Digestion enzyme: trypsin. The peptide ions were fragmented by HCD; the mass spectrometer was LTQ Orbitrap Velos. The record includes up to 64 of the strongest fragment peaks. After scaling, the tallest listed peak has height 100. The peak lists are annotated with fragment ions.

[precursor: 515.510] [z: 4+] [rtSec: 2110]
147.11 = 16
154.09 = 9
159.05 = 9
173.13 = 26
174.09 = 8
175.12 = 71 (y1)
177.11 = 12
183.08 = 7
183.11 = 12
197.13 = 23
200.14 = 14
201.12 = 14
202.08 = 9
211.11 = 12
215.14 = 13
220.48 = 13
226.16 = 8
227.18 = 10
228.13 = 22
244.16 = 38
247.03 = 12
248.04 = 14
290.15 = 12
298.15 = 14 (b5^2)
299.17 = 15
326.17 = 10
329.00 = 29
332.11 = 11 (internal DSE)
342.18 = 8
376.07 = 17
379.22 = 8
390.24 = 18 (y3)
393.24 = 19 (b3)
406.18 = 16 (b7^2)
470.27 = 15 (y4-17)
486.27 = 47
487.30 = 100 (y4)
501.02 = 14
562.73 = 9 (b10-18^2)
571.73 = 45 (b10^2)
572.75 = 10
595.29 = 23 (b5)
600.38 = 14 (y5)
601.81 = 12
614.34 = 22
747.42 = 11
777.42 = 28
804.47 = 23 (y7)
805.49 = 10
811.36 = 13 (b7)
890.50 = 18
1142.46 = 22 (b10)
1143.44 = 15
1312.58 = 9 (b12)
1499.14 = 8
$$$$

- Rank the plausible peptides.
  RVHSDSETDDIGFIPSKR
Estimated probability: 0.99

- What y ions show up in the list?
  y1, y3, y4, y5 and y7.

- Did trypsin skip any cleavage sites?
  Cleavage was missed after R1 and K17, for a total of 2.

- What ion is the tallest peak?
  m/z 487.30: y4, the last 4 residues (PSKR), charge 1+.